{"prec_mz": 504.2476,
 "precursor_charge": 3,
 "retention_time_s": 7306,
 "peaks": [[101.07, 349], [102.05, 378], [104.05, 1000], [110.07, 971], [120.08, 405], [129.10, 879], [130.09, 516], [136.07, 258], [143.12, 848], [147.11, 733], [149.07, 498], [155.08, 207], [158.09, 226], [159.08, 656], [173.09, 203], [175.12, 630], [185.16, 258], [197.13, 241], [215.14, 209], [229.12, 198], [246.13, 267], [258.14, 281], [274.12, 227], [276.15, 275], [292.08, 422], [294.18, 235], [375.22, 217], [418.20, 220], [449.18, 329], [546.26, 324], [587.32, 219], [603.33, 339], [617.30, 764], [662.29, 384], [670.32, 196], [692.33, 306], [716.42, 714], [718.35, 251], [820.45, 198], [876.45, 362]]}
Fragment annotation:
mz,ion
175.12,y1
418.20,y3
546.26,y4
617.30,y5
718.35,y6
158.09,y1-NH3
449.18,b4-H2O
662.29,b6-H2O
102.05,a1
173.09,a2
101.07,imm(Q)
110.07,imm(H)
Best candidate: EAEHVNITAQQDR (probable)
Mods: none; Elemental formula: C61H99N21O24; Precursor mass error: +2.5 ppm; Matched intensity: 31%; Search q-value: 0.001; Protein: Cullin-2 (bma-cul-2, A0A0K0IPN6); Position in protein: 720-732; Precursor neutral mass: 1509.721 Da; Order not fixed by the main ion series: E1-I7, Q11-D12

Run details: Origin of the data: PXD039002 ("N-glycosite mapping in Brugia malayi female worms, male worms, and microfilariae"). This one is from Brugia malayi. Worm lysis in SDS/DTT, FASP trypsin digestion, optional Fbs1-GYR N-glycopeptide enrichment, PNGase F deglycosylation in 18O water; nanoLC C18 (Aurora 25 cm) 180 min gradient, Q Exactive, top-10 stepped-energy HCD, technical triplicates. The proteins underwent trypsin digestion. Data were collected on Q Exactive.